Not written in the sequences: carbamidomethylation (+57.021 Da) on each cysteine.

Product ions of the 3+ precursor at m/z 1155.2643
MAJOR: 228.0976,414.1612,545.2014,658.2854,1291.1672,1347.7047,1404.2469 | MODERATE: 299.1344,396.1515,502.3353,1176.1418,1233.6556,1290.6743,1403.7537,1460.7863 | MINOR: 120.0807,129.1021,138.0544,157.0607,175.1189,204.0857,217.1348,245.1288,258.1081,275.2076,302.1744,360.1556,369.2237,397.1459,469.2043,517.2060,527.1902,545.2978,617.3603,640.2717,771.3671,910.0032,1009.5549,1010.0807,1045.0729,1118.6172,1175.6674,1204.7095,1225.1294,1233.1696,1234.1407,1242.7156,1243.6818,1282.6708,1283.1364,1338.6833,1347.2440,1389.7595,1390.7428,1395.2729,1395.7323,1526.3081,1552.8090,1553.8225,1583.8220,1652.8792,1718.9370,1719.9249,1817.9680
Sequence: (+27.99)-QAADMILLDDNFASIVTGVEEGRLIFDNLKK (confidence 90%)
Error: +0.2 ppm
Intensity explained: 53%
Backbone bonds with an ion: 13 of 30
Order not fixed by the main ion series: D9-N11, F12-V16, T17-F26, N28-L29
Annotation: 275.2076: y2 | 502.3353: y4 | 617.3603: y5 | 1718.9370: y15 | 1118.6172: y20++ | 1290.6743: y23++ | 1403.7537: y25++ | 157.0607: b1 | 228.0976: b2 | 299.1344: b3 | 414.1612: b4 | 545.2014: b5 | 658.2854: b6 | 771.3671: b7 | 129.1021: y1-H2O | 1338.6833: y24-NH3++ | 396.1515: b4-H2O | 527.1902: b5-H2O | 640.2717: b6-H2O | 517.2060: a5 | 258.1081: AAD internal | 360.1556: DMI internal | 120.0807: F immonium

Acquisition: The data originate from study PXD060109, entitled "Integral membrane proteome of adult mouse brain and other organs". organism=Mus musculus. The sample: genotype: wild type; material: forebrain; extract: integral membrane fraction (carbonate-extracted); time: adult. Peptides were produced with trypsin as the protease.